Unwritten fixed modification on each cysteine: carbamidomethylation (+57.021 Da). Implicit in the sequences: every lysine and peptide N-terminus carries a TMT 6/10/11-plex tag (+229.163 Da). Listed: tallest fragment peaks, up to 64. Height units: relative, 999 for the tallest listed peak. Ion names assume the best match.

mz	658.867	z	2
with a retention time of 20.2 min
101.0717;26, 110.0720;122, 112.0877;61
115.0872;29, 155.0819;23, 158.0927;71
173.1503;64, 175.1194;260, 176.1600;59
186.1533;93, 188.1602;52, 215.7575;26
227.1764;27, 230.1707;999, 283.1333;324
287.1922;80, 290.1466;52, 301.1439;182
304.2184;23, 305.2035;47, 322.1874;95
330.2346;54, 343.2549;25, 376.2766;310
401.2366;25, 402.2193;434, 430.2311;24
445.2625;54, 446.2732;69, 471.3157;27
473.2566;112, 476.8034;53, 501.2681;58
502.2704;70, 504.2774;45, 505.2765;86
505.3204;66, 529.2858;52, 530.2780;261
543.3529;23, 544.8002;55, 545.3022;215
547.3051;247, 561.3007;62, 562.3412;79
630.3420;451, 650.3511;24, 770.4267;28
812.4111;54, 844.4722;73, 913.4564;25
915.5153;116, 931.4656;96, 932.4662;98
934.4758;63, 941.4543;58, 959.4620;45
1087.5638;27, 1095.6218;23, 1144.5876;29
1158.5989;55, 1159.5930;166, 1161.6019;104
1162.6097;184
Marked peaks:
376.2766: y1 +K
505.3204: y2 +E
562.3412: y3 +G
844.4722: y6 +GQP
915.5153: y7 +A
287.1922: b1 +G
402.2193: b2 +D
473.2566: b3 +A
530.2780: b4 +G
812.4111: b7 +QPG
941.4543: b8 +E
770.4267: y5-17
445.2625: a3
913.4564: a8
650.3511: precursor-17(2+)
101.0717: immonium Q
230.1707: cleaved tag
Likeliest peptide: GDAGQPGEK
Estimated confidence: confident, 99%
Modified residues: only the fixed ones; Calculated monoisotopic mass: 1315.7138 Da; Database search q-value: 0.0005; Taxon: Mus musculus; Neutral mass: 1315.719 Da; Order not shown by the fragments: Q5-P6

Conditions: The sample originates from Mus musculus. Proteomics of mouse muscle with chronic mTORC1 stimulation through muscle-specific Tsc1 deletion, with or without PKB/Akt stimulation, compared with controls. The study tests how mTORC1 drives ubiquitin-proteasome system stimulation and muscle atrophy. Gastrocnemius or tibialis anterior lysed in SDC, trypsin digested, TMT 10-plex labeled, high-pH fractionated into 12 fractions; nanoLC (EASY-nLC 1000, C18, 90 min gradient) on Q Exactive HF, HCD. Conditions of this sample: material: skeletal muscle. Digestion: trypsin. Measured on Q Exactive HF.